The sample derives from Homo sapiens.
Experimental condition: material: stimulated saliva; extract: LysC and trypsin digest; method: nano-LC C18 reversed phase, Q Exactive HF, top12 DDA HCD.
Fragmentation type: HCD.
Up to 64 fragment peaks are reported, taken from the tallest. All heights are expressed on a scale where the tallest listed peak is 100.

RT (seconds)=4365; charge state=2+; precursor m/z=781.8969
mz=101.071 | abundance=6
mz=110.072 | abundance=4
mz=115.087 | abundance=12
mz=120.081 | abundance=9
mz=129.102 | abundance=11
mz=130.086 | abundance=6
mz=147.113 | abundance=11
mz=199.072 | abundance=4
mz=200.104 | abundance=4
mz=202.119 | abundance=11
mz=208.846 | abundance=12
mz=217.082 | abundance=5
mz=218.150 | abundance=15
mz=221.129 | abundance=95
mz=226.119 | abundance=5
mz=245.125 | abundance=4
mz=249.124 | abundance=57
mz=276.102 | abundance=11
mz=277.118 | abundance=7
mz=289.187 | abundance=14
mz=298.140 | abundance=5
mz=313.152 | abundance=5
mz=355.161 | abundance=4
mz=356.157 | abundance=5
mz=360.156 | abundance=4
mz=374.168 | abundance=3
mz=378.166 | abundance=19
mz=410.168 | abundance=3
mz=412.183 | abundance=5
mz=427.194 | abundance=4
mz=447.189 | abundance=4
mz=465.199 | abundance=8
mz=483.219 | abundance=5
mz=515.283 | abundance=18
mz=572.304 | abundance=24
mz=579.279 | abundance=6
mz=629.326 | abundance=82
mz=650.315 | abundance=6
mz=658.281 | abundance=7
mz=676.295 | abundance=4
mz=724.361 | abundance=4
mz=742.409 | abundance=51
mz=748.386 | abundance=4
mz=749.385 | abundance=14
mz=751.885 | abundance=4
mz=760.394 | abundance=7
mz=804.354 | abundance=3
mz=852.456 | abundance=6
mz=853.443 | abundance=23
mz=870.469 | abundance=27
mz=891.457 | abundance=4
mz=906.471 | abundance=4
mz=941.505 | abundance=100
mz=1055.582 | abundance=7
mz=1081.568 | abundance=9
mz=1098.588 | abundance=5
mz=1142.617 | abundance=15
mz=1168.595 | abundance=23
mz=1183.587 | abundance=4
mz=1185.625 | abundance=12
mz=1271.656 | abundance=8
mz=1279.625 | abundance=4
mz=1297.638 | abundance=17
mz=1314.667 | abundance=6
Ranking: {"TFESR[Deamidated]AQLGGPEAAK": 0.99}
Monoisotopic mass: 1561.7736 Da | Error: +3.6 ppm | Matched intensity: 80% | Backbone bonds with an ion: 12 of 14 | Protein: Heat shock protein beta-1 (HSPB1, P04792)
Identified fragments:
y1	147.113
y2	218.150
y3	289.187
y5	515.283
y6	572.304
y7	629.326
y8	742.409
y9	870.469
y10	941.505
y11	1098.588
y12	1185.625
y13	1314.667
b2	249.124
b3	378.166
b4	465.199
y1-H2O	129.102
y1-NH3	130.086
y9-H2O	852.456
y9-NH3	853.443
y11-NH3	1081.568
y12-NH3	1168.595
y13-NH3	1297.638
b3-H2O	360.156
b4-H2O	447.189
b6-NH3	676.295
b7-NH3	804.354
a2	221.129
internal ES-H2O	199.072
internal AQ	200.104
internal ES	217.082
internal SR[Deamidated]	245.125
internal FE	277.118
internal PEA	298.140
internal GPEA	355.161
internal ESR[Deamidated]-H2O	356.157
internal ESR[Deamidated]	374.168
Imm-Q	101.071
Imm-F	120.081